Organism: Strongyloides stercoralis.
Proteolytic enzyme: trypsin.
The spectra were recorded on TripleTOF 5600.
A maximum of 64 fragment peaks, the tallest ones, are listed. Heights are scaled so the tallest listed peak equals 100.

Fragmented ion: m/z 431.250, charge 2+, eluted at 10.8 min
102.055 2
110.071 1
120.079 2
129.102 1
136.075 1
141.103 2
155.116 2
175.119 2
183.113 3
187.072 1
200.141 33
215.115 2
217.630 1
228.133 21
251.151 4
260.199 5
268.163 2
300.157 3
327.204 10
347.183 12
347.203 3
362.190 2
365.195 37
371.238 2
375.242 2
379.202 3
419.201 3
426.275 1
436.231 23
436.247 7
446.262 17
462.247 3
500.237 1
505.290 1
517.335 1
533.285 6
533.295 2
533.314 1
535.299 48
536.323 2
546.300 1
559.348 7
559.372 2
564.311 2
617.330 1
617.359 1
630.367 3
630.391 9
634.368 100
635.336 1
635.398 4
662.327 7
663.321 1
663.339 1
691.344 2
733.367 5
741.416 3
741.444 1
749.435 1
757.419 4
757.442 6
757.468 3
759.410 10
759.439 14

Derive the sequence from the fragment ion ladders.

The precursor ion at m/z 431.250 carries charge 2+, so its neutral mass is 860.485 Da.

From a start of water plus a proton (19.018), the y ions read from the C-terminal end:
y1 175.119: +156.101 = R
y3 379.202: +204.083 = a gap that fits F + G (order open)
y4 436.231: +57.029 = G
y5 535.299: +99.068 = V
y6 634.368: +99.069 = V
Difference between MH+ and the last y ion: 227.12 = a gap that fits A + R, or L/I + N, or Q + V (order open)

b ions, from the N-terminus, starting at a proton (1.007):
b2 228.133: +227.126 = a gap that fits A + R, or L/I + N, or Q + V (order open)
b3 327.204: +99.071 = V
b4 426.275: +99.071 = V
b6 630.367: +204.092 = a gap that fits F + G (order open)
Gap between the last b ion and the whole peptide (MH+, less water): 213.12 = a gap that fits G + R, or N + V (order open)

From b 630.367, y 379.202 and the neutral mass: 147.07 = F
From b 630.367, y 175.119 and the neutral mass: 57.01 = G

Putting the steps together: [227.126 Da]VVGFGR. This is not a full sequence.

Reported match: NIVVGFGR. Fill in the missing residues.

Gap 227.126 -> NI (227.127)
Whole peptide: calculated 860.487 Da, measured 860.485.

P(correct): 99%
Ion assignments:
F immonium 120.079
y1 175.119
a2 200.141
y2-NH3 215.115
b2 228.133
b3 327.204
y3 379.202
y4-NH3 419.201
b4 426.275
y4 436.231
y5 535.299
y6-NH3 617.330
b6 630.367
y6 634.368